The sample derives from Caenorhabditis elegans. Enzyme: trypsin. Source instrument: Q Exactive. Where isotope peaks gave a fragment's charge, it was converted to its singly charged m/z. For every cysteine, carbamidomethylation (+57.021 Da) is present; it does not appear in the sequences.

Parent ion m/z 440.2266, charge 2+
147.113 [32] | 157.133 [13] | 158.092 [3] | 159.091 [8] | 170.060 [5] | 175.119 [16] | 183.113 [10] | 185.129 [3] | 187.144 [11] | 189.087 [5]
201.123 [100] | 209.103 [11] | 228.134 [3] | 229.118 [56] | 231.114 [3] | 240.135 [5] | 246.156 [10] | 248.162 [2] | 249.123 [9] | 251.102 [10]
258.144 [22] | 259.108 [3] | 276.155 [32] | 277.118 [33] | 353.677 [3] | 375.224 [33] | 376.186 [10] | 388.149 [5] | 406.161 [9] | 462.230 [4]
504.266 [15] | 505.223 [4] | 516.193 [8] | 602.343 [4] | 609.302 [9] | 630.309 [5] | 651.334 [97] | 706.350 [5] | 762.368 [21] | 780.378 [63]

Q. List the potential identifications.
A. {"VEFEVEK": "near certain, 99%"}

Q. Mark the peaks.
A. 147.11 y1, 201.12 a2, 229.12 b2, 249.12 internal EF-CO, 258.14 y2-H2O, 259.11 internal EF-H2O, 276.16 y2, 277.12 internal EF, 375.22 y3, 376.19 b3, 388.15 internal EFE-H2O, 406.16 internal EFE, 504.27 y4, 505.22 b4, 651.33 y5, 762.37 y6-H2O, 780.38 y6

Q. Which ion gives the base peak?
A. For m/z 201.123, the assignment is a2: the first 2 residues (VE), charge 1+, minus CO.

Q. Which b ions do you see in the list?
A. b2, b3 and b4.

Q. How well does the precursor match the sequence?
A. theoretical_mz=440.2266; error=+0.1 ppm.